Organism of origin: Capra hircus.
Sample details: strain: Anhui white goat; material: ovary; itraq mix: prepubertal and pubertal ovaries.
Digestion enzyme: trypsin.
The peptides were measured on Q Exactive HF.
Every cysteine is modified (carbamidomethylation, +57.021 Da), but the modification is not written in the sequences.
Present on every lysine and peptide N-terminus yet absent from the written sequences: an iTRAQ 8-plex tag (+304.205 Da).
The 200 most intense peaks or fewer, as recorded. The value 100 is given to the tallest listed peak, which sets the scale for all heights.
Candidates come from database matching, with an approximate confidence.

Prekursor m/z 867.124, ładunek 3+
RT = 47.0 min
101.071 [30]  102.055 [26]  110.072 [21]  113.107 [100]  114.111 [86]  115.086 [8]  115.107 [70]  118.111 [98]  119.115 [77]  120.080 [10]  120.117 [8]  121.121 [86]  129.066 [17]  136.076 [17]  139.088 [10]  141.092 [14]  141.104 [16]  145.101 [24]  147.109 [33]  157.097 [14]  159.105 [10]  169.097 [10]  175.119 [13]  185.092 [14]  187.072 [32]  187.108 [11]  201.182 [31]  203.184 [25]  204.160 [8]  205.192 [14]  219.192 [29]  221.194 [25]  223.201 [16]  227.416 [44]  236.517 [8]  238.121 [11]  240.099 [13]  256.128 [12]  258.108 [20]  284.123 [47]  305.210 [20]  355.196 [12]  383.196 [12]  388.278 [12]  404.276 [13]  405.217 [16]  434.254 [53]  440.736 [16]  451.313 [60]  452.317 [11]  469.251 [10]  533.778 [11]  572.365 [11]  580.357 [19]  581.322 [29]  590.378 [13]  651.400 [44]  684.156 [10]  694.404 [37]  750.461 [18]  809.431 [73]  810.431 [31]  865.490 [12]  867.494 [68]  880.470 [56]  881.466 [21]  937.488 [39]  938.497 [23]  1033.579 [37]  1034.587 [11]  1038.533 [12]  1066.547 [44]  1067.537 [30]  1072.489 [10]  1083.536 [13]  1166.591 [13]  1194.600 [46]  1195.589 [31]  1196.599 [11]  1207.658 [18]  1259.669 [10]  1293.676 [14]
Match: EFLDAGEQVVSSPADVAEK - 0.99
Explained intensity: 69%; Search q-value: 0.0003; Observed mass: 2598.350 Da; Order taken from the database: P13-A14
Fragment assignments:
| m/z | ion |
|---|---|
| 113.107 | reporter ion |
| 118.111 | reporter ion |
| 114.111 | reporter ion |
| 121.121 | reporter ion |
| 119.115 | reporter ion |
| 809.431 | b4 |
| 115.107 | reporter ion |
| 451.313 | y1 |
| 880.470 | b5 |
| 434.254 | b1 |
| 284.123 | PAD internal |
| 1194.600 | b8 |
| 1066.547 | b7 |
| 651.400 | y3 |
| 937.488 | b6 |
| 694.404 | b3 |
| 1033.579 | y7 |
| 187.072 | DA internal |
| 810.431 | b4 isotope |
| 101.071 | imm(Q) |
| 581.322 | b2 |
| 102.055 | imm(E) |
| 938.497 | b6 isotope |
| 881.466 | b5 isotope |
| 305.210 | whole tag |
| 258.108 | EQ internal |
| 580.357 | y2 |
| 1207.658 | y9 |
| 750.461 | y4 |
| 129.066 | AG internal |
| 1293.676 | b9 |
| 157.097 | SP-CO internal |
| 185.092 | SP internal |
| 240.099 | EQ-H2O internal |
| 1166.591 | a8 |
| 256.128 | SPA internal |
| 865.490 | y5 |
| 1038.533 | a7 |
| 1034.587 | y7 isotope |
| 452.317 | y1 isotope |
| 187.108 | VS internal |
| 169.097 | PA internal |
| 120.117 | reporter ion |